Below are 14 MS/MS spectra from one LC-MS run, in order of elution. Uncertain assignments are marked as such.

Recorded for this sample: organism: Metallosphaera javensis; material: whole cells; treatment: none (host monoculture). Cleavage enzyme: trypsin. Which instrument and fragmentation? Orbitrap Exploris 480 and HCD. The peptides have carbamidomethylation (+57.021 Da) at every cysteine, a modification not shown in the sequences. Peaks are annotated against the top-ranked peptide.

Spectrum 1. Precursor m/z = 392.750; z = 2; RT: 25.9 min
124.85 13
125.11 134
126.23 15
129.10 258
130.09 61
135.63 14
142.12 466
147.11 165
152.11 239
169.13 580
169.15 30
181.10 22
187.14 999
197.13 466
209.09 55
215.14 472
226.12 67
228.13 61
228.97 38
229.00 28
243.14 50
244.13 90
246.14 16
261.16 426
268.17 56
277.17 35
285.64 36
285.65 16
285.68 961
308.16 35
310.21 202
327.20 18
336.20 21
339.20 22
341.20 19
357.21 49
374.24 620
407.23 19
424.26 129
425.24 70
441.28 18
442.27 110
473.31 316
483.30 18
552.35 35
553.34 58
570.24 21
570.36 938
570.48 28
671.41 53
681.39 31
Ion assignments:
129.10  y1-18
130.09  y1-17
147.11  y1
187.14  a2
197.13  b2-18
215.14  b2
228.13  LN internal
243.14  y2-18
244.13  y2-17
261.16  y2
277.17  y5-17^2+
285.68  y5^2+
310.21  PVL internal
327.20  y6-18^2+
336.20  y6^2+
357.21  y3-17
374.24  y3
424.26  PVLN internal
473.31  y4
553.34  y5-17
570.36  y5
671.41  y6
Potential peptides:
1. LTPVLNK, probable, 95%
Monoisotopic mass: 783.4854 Da
Matched intensity: 74%
Order not fixed by the main ion series: none

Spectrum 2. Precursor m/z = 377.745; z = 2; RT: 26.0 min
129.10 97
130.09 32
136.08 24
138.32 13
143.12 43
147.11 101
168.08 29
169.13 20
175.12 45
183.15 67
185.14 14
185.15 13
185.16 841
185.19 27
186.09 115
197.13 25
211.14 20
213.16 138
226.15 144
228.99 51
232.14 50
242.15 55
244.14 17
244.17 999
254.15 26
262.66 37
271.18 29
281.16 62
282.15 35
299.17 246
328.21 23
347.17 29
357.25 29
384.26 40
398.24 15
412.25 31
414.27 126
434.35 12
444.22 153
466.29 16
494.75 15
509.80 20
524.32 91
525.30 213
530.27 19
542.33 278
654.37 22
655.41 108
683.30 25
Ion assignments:
129.10  y1-18
130.09  y1-17
147.11  y1
183.15  IP-28 internal
185.16  a2
186.09  QG internal
211.14  IP internal
213.16  b2
226.15  y2-18
242.15  IQ internal
244.17  y2
299.17  IQG internal
328.21  y6^2+
357.25  y3
398.24  b4
412.25  IQGI internal
414.27  y4
525.30  y5-17
542.33  y5
655.41  y6
Potential peptides:
1. VIQGIPK, probable, 95%
Monoisotopic mass: 753.4749 Da
Matched intensity: 79%
Order not fixed by the main ion series: none

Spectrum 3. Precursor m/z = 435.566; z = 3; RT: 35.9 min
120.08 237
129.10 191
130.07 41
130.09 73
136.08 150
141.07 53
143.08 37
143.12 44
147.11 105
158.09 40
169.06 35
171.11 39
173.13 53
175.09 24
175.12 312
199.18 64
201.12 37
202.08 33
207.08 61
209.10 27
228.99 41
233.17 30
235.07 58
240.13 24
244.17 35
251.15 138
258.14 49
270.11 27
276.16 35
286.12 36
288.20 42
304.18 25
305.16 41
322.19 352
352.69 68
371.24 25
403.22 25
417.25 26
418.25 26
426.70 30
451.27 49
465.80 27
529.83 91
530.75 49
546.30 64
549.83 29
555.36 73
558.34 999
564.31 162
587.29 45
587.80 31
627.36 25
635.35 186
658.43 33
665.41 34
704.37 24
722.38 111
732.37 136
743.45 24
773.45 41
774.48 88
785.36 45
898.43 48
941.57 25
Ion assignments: none
Potential peptides: unidentified

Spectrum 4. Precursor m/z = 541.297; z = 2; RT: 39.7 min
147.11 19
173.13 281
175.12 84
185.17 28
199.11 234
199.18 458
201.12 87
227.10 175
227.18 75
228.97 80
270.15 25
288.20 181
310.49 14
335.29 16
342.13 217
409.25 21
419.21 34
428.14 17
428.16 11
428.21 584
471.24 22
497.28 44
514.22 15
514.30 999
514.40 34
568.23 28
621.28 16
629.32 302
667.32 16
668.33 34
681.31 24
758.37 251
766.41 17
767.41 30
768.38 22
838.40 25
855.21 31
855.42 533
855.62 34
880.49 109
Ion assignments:
175.12  y1
199.11  PE-28 internal
199.18  a2
227.10  PE internal
227.18  b2
288.20  y2
342.13  PED internal
419.21  y7-18^2+
428.21  y7^2+
497.28  y4-17
514.30  y4
568.23  PEDPE internal
629.32  y5
681.31  PEDPEL internal
758.37  y6
838.40  y7-17
855.42  y7
Potential peptides:
1. LIPEDPELR, probable, 95%
Monoisotopic mass: 1080.5815 Da
Matched intensity: 81%
Order not fixed by the main ion series: P6-E7

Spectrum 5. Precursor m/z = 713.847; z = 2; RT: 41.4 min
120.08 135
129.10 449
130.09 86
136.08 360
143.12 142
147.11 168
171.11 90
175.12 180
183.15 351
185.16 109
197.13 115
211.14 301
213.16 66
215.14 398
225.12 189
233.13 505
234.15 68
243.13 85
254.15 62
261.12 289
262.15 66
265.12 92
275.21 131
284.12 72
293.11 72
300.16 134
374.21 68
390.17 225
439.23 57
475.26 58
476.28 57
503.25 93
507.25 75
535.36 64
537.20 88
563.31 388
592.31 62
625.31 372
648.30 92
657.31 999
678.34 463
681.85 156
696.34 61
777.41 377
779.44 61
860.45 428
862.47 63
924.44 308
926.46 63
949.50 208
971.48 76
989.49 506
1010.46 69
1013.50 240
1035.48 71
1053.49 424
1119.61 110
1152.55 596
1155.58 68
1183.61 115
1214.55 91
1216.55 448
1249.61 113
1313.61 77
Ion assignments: none
Potential peptides: none found

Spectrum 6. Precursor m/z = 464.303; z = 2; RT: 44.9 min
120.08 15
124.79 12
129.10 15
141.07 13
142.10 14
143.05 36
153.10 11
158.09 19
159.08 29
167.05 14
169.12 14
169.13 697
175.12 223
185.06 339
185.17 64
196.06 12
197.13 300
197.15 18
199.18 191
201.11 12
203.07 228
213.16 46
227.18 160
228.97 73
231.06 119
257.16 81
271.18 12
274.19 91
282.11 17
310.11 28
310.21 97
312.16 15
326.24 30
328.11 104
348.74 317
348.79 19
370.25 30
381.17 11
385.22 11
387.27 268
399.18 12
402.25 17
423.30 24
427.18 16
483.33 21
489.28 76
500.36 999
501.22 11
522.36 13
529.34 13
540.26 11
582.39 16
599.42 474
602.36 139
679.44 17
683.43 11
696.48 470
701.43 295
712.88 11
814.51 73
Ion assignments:
158.09  y1-17
175.12  y1
199.18  a2
227.18  b2
271.18  y2-17
326.24  b3
385.22  y3-17
402.25  y3
489.28  y4
602.36  y5
701.43  y6
814.51  y7
Potential peptides:
1. ILVLSNIR, probable, 95%
Monoisotopic mass: 926.5913 Da
Matched intensity: 19%
Order not fixed by the main ion series: N6-I7
Probably mixed in: DDPVLIVR, charge 2, m/z 463.77; its peaks: b2 231.06, y2 274.19, b3 328.11, y3 387.27, b4 427.18, y4 500.36, b5 540.26, y5 599.42, y6 696.48

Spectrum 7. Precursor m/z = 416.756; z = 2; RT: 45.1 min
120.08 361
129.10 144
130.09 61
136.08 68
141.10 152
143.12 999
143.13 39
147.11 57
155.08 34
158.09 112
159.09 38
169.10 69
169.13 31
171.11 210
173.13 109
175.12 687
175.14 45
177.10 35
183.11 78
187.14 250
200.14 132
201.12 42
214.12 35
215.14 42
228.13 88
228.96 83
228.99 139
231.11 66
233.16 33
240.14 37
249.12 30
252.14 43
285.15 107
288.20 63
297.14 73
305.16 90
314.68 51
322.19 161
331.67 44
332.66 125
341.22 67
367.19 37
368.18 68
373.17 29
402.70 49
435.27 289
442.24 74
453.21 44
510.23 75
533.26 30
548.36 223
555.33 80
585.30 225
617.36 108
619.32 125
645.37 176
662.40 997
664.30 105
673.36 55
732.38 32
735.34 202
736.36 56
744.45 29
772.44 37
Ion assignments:
120.08  Imm-F
143.12  a2
158.09  y1-17
171.11  b2
175.12  y1
200.14  NL-28 internal
214.12  VN internal
228.13  NL internal
285.15  b3
305.16  y2-17
322.19  y2
435.27  y3
548.36  y4
645.37  y5-17
662.40  y5
744.45  y6-17
Potential peptides:
1. AVNLLFR, probable, 85%
Monoisotopic mass: 831.4967 Da
Matched intensity: 57%
Order not fixed by the main ion series: A1-V2

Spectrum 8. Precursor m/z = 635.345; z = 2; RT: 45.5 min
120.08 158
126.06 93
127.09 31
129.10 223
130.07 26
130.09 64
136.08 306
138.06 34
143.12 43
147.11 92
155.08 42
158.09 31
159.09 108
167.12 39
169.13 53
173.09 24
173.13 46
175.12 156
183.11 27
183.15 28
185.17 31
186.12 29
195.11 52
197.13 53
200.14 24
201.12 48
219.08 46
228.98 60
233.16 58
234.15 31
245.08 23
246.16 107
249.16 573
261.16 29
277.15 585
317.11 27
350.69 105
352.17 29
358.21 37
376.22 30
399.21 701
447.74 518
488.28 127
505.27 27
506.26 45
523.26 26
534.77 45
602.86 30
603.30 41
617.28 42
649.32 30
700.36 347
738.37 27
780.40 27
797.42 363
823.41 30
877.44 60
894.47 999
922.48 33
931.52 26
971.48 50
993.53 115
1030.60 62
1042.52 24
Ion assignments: none
Potential peptides: none found

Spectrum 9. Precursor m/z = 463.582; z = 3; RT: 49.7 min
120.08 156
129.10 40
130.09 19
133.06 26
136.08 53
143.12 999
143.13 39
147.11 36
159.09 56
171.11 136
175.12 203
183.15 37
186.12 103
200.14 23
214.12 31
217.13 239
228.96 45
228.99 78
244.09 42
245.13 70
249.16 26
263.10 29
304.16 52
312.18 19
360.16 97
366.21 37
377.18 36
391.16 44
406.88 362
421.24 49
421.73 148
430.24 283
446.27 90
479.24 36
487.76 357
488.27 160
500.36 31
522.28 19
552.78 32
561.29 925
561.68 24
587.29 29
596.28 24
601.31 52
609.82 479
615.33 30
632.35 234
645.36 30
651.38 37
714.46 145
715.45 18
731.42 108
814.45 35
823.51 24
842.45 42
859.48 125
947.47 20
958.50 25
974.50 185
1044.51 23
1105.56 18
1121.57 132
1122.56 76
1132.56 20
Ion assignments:
120.08  Imm-F
143.12  a2
159.09  Imm-W
171.11  b2
175.12  y1
217.13  PF-28 internal
245.13  PF internal
304.16  y2
406.88  y9^3+
479.24  y7-17^2+
487.76  y7^2+
552.78  y8-17^2+
561.29  y8^2+
601.31  y4-17
609.82  y9^2+
974.50  y7
1121.57  y8
Potential peptides:
1. GLPFEQVWKER, likely, 80%

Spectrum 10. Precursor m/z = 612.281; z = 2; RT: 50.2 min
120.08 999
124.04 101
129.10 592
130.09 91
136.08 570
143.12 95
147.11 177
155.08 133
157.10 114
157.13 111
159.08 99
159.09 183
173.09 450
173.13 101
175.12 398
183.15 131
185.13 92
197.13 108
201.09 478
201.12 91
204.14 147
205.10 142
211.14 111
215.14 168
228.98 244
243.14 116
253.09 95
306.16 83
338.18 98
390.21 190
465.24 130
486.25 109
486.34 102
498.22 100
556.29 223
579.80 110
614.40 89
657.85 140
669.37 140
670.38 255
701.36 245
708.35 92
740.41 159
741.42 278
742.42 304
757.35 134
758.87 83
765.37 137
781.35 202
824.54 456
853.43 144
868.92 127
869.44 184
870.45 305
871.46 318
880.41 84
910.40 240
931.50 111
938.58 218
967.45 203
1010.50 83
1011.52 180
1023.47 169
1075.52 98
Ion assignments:
120.08  Imm-F
129.10  y1-18
130.09  y1-17
147.11  y1
159.09  Imm-W
173.09  a2
201.09  b2
204.14  y2
390.21  y3
781.35  y6
910.40  y7
1023.47  y8
Potential peptides:
1. AEIEDEFWGK, probable, 90%
Monoisotopic mass: 1222.5506 Da
Matched intensity: 31%
Order not fixed by the main ion series: A1-E2, D5-F7
Probably mixed in: TGQNPIQVLVR, charge 2, m/z 612.86; its peaks: b2 159.08, y1 175.12, y4 486.34, y5 614.40, y7 824.54, y8 938.58

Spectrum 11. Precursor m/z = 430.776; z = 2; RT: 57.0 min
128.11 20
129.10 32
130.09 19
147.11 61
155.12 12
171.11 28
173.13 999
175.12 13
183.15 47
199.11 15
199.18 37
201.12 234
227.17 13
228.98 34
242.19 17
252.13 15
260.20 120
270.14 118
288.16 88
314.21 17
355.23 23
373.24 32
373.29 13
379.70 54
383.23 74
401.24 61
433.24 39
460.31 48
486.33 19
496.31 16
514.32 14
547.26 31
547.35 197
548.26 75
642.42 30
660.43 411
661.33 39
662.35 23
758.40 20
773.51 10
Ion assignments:
129.10  y1-18
130.09  y1-17
147.11  y1
173.13  a2
199.18  LL-28 internal
201.12  b2
227.17  LL internal
242.19  y2-18
260.20  y2
270.14  LSS-18 internal
288.16  LSS internal
314.21  b3
373.24  a4
383.23  b4-18
401.24  b4
460.31  y4
547.35  y5
642.42  y6-18
660.43  y6
773.51  y7
Potential peptides:
1. SLLSSILK, probable, 95%
Monoisotopic mass: 859.5379 Da
Matched intensity: 83%
Order not fixed by the main ion series: S5-I6

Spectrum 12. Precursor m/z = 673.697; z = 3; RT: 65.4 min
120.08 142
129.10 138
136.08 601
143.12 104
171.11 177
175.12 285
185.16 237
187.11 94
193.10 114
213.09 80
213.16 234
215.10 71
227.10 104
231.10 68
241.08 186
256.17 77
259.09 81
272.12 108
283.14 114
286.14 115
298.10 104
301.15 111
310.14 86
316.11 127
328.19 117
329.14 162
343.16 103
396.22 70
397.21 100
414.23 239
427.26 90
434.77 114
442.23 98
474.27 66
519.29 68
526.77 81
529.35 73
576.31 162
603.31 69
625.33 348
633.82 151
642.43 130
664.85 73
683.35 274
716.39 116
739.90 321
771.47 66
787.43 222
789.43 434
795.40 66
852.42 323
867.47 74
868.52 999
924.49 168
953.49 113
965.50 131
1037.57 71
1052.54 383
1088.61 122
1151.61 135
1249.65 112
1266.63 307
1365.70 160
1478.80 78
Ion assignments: none
Potential peptides: unassigned

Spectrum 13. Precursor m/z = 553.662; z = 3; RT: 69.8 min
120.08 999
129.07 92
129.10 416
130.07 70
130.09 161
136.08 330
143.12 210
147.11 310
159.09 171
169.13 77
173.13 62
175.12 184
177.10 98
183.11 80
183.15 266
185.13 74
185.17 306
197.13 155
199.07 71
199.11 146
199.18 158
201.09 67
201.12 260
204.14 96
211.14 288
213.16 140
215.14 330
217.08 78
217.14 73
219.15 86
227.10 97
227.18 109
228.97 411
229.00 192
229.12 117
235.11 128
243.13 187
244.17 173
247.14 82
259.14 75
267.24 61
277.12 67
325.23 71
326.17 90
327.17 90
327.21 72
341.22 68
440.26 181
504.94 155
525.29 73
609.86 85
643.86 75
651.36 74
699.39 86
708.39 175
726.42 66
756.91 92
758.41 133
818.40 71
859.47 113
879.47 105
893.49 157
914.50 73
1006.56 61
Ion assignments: none
Potential peptides: not identified

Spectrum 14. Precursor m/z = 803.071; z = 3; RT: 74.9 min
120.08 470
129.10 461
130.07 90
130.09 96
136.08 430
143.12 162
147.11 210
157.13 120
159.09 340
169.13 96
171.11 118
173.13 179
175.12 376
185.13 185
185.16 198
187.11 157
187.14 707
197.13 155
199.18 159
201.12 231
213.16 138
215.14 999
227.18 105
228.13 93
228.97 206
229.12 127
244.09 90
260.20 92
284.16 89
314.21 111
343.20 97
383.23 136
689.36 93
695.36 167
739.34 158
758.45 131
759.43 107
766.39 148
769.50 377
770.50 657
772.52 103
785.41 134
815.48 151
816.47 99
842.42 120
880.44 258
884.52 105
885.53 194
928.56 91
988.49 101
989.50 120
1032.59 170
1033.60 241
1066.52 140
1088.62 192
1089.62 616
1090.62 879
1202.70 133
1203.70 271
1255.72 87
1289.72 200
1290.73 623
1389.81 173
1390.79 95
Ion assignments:
120.08  Imm-F
159.09  Imm-W
175.12  y1
343.20  b3
695.36  y5
766.39  y6
880.44  y7
1066.52  y8
Potential peptides:
1. DKVIVDGVELDGTWNAFMIER, probable, 90%
Monoisotopic mass: 2406.1889 Da
Matched intensity: 14%
Order not fixed by the main ion series: D1-V3, I4-T13, F17-E20